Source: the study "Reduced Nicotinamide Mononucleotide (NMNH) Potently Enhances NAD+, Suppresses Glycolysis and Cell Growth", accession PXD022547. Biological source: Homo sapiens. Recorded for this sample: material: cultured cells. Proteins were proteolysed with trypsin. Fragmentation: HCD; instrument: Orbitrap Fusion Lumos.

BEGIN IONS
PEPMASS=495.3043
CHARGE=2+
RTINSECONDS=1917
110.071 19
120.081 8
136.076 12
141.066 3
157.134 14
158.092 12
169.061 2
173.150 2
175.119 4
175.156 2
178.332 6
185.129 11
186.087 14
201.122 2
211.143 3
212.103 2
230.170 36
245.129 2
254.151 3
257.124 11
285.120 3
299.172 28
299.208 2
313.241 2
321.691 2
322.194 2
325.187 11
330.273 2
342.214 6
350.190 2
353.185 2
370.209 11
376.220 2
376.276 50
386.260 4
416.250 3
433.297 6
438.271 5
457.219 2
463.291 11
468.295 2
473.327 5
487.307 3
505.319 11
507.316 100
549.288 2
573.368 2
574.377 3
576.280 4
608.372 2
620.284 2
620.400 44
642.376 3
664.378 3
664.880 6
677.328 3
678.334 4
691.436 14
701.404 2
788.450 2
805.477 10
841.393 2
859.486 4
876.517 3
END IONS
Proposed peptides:
1. IANAIMK(+229.16) (firm)
PTMs: a TMT 6/10/11-plex tag on K7; Elemental formula: C41[13C]4H81N10[15N]O11S; Calculated monoisotopic mass: 988.5942 Da; Mass error: -0.2 ppm; Intensity explained: 66%; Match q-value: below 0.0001; Protein match: Fumarate hydratase, mitochondrial (FH, P07954); Protein positions: 116-122; Organism: Homo sapiens; Stretches of unproven order: none
Peak labels:
* 507.316 = y2
* 376.276 = y1
* 620.400 = y3
* 230.170 = intact tag
* 299.172 = b3
* 157.134 = a2
* 186.087 = internal AN
* 691.436 = y4
* 158.092 = internal AN-CO
* 370.209 = b4
* 185.129 = b2
* 257.124 = internal ANA
* 805.477 = y5
* 342.214 = a4
* 859.486 = y6-NH3
* 876.517 = y6
* 353.185 = b4-NH3
* 788.450 = y5-NH3